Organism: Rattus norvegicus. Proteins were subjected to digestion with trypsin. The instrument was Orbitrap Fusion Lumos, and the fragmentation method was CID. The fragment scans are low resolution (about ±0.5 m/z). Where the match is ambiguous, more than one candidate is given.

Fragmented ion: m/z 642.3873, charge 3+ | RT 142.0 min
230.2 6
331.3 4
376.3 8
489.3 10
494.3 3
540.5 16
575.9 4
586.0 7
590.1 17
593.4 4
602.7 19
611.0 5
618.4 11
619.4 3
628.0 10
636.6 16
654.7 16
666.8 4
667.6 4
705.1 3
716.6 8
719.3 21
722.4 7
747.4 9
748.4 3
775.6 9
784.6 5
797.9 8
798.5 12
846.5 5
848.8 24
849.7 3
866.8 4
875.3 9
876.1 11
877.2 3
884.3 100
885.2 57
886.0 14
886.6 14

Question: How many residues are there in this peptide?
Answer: The peptide is 10 residues long.

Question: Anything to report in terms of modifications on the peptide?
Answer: Yes, it bears a TMT 6/10/11-plex tag on the N-terminus, a TMT 6/10/11-plex tag on K5 and a TMT 6/10/11-plex tag on K10.

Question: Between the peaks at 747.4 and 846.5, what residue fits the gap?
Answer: The difference is 99.1, which corresponds to valine (V), residue mass 99.1.

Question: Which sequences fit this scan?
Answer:
1. (tmt)-TYVEK(tmt)VEELK(tmt): near certain

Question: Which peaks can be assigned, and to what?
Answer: 376.3 is y1; 489.3 is y2; 618.4 is y3; 747.4 is y4; 846.5 is y5; 602.7 is y6++; 666.8 is y7++; 716.6 is y8++; 797.9 is y9++; 331.3 is b1; 494.3 is b2; 722.4 is b4; 540.5 is b5++; 590.1 is b6++; 654.7 is b7++; 719.3 is b8++; 775.6 is b9++; 636.6 is parent-H2O+++; 619.4 is y3 13C; 748.4 is y4 13C

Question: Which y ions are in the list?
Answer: y1, y2, y3, y4, y5, y6, y7, y8 and y9.

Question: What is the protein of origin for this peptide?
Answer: Acyl-CoA-binding protein (Dbi, P11030), residues 73 to 82; it is shared, with other genes numbering 1.

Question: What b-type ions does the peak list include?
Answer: b1, b2, b4, b5, b6, b7, b8 and b9.